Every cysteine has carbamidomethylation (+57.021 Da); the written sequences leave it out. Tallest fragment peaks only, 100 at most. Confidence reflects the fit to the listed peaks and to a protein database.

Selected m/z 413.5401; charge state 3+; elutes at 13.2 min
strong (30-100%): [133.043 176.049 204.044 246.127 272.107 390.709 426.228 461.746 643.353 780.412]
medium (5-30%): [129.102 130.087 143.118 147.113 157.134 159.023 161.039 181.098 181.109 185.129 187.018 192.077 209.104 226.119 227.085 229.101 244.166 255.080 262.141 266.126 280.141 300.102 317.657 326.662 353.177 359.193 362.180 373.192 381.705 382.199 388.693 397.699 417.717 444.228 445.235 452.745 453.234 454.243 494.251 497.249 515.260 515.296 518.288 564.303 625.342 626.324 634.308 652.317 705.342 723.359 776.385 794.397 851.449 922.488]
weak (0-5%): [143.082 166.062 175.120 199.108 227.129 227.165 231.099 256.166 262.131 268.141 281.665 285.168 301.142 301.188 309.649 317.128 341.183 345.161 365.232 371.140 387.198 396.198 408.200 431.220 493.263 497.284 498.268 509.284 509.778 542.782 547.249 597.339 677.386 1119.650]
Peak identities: 390.709 y6++, 461.746 y8++, 643.353 y5+, 133.043 imm. C(cam), 204.044 b1+, 426.228 y7++, 176.049 a1+, 780.412 y6+, 129.102 y1-H2O+, 518.288 y9++, 209.104 internal-AH, 185.129 internal-IA, 515.296 y4+, 851.449 y7+, 359.193 y3+, 147.113 y1+, 280.141 internal-AAH, 130.087 y1-NH3+, 497.249 internal-QRPD, 625.342 y5-H2O+, 181.109 internal-AH-CO, 157.134 internal-IA-CO, 382.199 y6-NH3++, 453.234 y8-NH3++, 626.324 y5-NH3+, 922.488 y8+, 381.705 y6-H2O++, 417.717 y7-NH3++, 452.745 y8-H2O++, 266.126 internal-HQ, 262.141 y2+, 285.168 internal-QR, 493.263 internal-AHQR, 408.200 internal-AAHQ, 143.082 internal-AA, 341.183 y3-H2O+, 317.128 b2+, 497.284 y4-H2O+, 509.284 y9-H2O++, 498.268 y4-NH3+, 256.166 internal-IAA, 509.778 y9-NH3++
Match: [Carbamyl]-CIAAHQRPDK
Chance of being right: 99%
Protein match: Queuine tRNA-ribosyltransferase catalytic subunit 1 (QTRT1, Q9BXR0)
Species: Homo sapiens
Precursor neutral mass: 1237.598 Da

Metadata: Source species: Homo sapiens. The sample: clinical group: histologically normal; time: adult; material: CD4+ T cells; extract: basic reversed-phase peptide fractionation; method: basic reversed-phase fractionation, LTQ Orbitrap Elite; fraction: 09. The digestion used trypsin. Fragmented using HCD.